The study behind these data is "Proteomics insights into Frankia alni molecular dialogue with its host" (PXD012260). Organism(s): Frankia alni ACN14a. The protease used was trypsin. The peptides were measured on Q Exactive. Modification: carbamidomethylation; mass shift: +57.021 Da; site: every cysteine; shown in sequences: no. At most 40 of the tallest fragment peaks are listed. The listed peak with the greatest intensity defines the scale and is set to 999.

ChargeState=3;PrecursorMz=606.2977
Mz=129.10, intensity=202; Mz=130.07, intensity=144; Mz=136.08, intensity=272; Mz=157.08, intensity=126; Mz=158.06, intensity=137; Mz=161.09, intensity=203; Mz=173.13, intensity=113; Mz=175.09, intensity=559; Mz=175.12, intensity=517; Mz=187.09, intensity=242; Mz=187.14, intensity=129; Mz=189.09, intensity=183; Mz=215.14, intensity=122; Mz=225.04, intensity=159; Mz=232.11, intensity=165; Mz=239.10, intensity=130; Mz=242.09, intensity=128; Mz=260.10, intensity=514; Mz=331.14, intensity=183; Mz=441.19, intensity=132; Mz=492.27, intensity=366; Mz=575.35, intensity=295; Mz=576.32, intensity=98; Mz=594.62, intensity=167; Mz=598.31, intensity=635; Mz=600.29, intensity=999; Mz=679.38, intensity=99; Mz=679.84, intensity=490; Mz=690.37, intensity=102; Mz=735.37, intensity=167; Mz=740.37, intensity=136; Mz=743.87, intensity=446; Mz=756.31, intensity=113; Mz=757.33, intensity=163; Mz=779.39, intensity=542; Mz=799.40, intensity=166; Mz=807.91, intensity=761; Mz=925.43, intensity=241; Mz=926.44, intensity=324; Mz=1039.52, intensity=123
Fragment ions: 136.08 -> Y immonium, 175.09 -> a1, 175.12 -> y1, 232.11 -> a2, 242.09 -> b2-H2O, 260.10 -> b2, 331.14 -> b3, 441.19 -> b4-H2O, 492.27 -> y8²⁺, 575.35 -> y5, 598.31 -> y10²⁺, 600.29 -> parent-H2O³⁺, 679.84 -> y11²⁺, 690.37 -> y6, 735.37 -> y12-NH3²⁺, 743.87 -> y12²⁺, 779.39 -> y13²⁺, 807.91 -> y14²⁺
Possible sequences: {"W(ox)GAQYPDRHDLSSLR": "90%"}
Modifications: oxidation on W1 | Calculated mass: 1815.8652 Da | Explained intensity: 67% | Protein match: Acetate--CoA ligase (acs, Q0RDF8) | Location: 409-423 | Precursor neutral mass: 1815.871 Da